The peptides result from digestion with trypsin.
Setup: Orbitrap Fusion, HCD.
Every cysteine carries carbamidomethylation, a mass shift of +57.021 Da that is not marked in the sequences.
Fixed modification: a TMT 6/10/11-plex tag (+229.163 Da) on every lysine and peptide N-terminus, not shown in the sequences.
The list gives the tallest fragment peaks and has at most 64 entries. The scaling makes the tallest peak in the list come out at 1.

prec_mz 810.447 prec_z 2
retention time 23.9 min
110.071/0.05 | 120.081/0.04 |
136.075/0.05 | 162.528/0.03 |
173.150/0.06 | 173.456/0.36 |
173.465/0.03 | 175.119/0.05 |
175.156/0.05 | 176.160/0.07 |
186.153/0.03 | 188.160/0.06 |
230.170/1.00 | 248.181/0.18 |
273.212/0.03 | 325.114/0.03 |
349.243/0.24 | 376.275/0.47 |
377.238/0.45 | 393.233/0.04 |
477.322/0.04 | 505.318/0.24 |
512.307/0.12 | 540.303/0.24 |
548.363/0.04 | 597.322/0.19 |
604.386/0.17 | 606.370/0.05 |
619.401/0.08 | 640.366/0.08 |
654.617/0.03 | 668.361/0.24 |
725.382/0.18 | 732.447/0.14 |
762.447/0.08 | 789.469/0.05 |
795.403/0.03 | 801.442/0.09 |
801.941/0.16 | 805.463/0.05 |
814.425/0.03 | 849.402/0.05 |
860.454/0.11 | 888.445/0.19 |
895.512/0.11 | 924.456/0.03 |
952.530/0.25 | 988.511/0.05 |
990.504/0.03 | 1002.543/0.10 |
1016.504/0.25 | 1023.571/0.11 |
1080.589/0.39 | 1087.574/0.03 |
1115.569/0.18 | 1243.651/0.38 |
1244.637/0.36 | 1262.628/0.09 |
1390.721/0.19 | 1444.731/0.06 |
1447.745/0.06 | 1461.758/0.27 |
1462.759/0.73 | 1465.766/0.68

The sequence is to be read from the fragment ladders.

Precursor record: m/z 810.447 | charge 2+ | neutral mass 1618.879 Da.

y series, C-terminal end first, starting from the mass of water plus a proton (19.018):
y1 376.275: +357.257 = K(+229.16)
y2 505.318: +129.043 = E
y3 604.386: +99.068 = V
y4 732.447: +128.061 = Q
y5 895.512: +163.065 = Y
y6 952.530: +57.018 = G
y7 1023.571: +71.041 = A
y8 1080.589: +57.018 = G
y9 1243.651: +163.062 = Y
From the end of the y ladder to the whole peptide (MH+): 376.24 = F with the terminal +229.16

With a proton (1.007) as the starting point, the b ladder from the N-terminus reads:
b1 377.238: +376.231 = F with the terminal +229.16
b2 540.303: +163.065 = Y
b3 597.322: +57.019 = G
b4 668.361: +71.039 = A
b5 725.382: +57.021 = G
b6 888.445: +163.063 = Y
b7 1016.504: +128.059 = Q
b8 1115.569: +99.065 = V
Last b -> MH+ - H2O (whole peptide): 486.31 = a gap that fits E + K(+229.16) (order open)

Calculated mass 1618.876 Da; matched peptide FYGAGYQVEK.

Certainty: 99%
Interpreted peaks: y1 = 376.275; y2 = 505.318; y3 = 604.386; y4 = 732.447; y5 = 895.512; y6 = 952.530; y7 = 1023.571; y8 = 1080.589; y9 = 1243.651; b1 = 377.238; b2 = 540.303; b3 = 597.322; b4 = 668.361; b5 = 725.382; b6 = 888.445; b7 = 1016.504; b8 = 1115.569; a1 = 349.243; a2 = 512.307; a4 = 640.366; a6 = 860.454; a7 = 988.511; a8 = 1087.574; prec-18^2 = 801.442; immonium F = 120.081; immonium Y = 136.075; intact tag = 230.170; prec-18^2+i = 801.941